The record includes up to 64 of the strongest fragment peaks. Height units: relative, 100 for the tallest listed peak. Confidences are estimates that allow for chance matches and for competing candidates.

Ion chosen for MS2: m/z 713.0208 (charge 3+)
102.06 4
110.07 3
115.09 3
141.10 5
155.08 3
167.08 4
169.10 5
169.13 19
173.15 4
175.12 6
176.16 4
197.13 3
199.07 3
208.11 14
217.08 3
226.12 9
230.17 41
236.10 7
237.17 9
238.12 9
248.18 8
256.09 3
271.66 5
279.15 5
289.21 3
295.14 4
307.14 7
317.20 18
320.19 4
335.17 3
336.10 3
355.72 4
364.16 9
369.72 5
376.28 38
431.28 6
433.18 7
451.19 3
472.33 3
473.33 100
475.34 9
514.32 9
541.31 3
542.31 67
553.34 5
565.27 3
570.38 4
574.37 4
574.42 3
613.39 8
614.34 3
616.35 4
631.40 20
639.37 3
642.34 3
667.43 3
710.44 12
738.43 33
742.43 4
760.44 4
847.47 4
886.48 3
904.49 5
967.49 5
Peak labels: 102.06 is imm(E) | 141.10 is PA-CO internal | 169.10 is PA internal | 169.13 is PV-CO internal | 197.13 is PV internal | 199.07 is SE-H2O internal | 217.08 is SE internal | 226.12 is PQ internal | 230.17 is cleaved tag | 237.17 is y2 2+ | 289.21 is a1 | 317.20 is b1 | 336.10 is S(ph)PA internal | 376.28 is y1 | 473.33 is y2 | 514.32 is a3 | 542.31 is b3 | 613.39 is y4-H2O | 631.40 is y4 | 639.37 is b4 | 710.44 is a5 | 738.43 is b5 | 742.43 is y5-H2O | 760.44 is y5 | 847.47 is y6 | 886.48 is y7-H2O | 904.49 is y7 | 967.49 is b7-H3PO4
Putative IDs:
1. (tmt)-SPQPVC(cam)S(ph)PAGSEGTPK(tmt), 99%
Modified residues: a TMT 6/10/11-plex tag on the N-terminus, carbamidomethylation on C6, phosphorylation on S7 and a TMT 6/10/11-plex tag on K16; Chemical formula: C82[13C]8H148N21[15N]2O32PS; Theoretical neutral mass: 2136.0328 Da; Explained intensity: 71%; From protein: Nipped-B-like protein (NIPBL, Q6KC79); Location: 274-289; Species: Homo sapiens; Observed mass: 2136.041 Da; Stretches of unproven order: P2-Q3, C6-A9, G13-T14

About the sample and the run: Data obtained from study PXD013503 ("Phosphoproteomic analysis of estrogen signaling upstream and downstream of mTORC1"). Sample origin: Homo sapiens. Sample conditions: strain: MCF-7; material: cells; mixed conditions: estrogen; estrogen plus rapamycin. The mass spectrometer was Q Exactive.